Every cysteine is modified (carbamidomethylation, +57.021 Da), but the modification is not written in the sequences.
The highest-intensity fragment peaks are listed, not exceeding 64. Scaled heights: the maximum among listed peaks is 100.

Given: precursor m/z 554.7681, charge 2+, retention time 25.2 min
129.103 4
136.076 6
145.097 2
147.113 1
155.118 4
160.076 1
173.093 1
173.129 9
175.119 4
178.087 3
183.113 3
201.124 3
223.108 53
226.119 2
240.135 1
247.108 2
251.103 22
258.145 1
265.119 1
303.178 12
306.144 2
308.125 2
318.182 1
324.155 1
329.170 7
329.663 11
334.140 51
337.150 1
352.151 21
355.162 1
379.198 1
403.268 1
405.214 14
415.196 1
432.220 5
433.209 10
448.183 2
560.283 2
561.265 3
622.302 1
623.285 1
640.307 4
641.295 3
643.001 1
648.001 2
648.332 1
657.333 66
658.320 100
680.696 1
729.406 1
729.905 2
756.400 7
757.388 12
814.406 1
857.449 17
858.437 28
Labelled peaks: 175.12 [y1] | 303.18 [y2] | 432.22 [y3] | 561.27 [y4] | 658.32 [y5] | 329.66 [y5(2+)] | 757.39 [y6] | 379.20 [y6(2+)] | 858.44 [y7] | 251.10 [b2] | 352.15 [b3] | 415.20 [y3-NH3] | 640.31 [y5-H2O] | 641.30 [y5-NH3] | 334.14 [b3-H2O] | 433.21 [b4-H2O] | 223.11 [a2] | 324.16 [a3] | 173.13 [internal-TV-CO] | 183.11 [internal-TV-H2O] | 201.12 [internal-TV] | 247.11 [internal-YT-H2O] | 265.12 [internal-YT] | 136.08 [immonium Y]
Interpretation: SYTVPQ[Deamidated]EQR, probability 99%
Precursor error: +1.8 ppm | Cleavages seen: 7 of 8

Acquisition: The sample is from Homo sapiens. Proteolytic enzyme: trypsin. Fragmentation was done with HCD.